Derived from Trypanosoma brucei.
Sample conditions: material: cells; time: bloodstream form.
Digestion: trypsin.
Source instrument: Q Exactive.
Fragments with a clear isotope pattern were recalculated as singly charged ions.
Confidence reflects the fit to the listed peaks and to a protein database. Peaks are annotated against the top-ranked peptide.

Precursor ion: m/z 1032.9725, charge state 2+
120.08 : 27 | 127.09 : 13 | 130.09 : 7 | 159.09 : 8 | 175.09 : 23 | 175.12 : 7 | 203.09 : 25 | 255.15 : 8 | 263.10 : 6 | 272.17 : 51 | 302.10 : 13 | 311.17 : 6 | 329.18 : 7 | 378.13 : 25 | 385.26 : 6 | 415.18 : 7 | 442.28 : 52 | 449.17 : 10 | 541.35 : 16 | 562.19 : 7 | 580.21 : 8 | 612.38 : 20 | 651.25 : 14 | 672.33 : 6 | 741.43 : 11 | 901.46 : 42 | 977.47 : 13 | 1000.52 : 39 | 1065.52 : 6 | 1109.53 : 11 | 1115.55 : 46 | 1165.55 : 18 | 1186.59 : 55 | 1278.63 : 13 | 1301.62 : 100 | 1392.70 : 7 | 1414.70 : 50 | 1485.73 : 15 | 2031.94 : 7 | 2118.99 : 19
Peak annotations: 120.08 imm. F; 175.09 a2; 175.12 y1; 203.09 b2; 255.15 y2-NH3; 263.10 int. FD; 272.17 y2; 302.10 int. DDA; 378.13 int. FDD; 385.26 y3; 415.18 int. DDAL; 442.28 y4; 449.17 int. FDDA; 541.35 y5; 580.21 b5; 612.38 y6; 651.25 b6; 741.43 y7; 901.46 y8; 1000.52 y9; 1115.55 y10; 1186.59 y11; 1301.62 y12; 1414.70 y13; 1485.73 y14
Candidate: AMFDDALDADVC[Carbamidomethyl]EAVGLPR
Est. probability: 0.99
Mods: carbamidomethylation on C12
Monoisotopic mass: 2063.9292 Da
Share of listed intensity explained: 82%
From protein: Flagellar attachment zone protein 1 conserved domain-containing protein (1F7.250, Q586D0)
Measured neutral mass: 2063.930 Da
Residues whose order the peaks leave open: A1-M2, F3-D5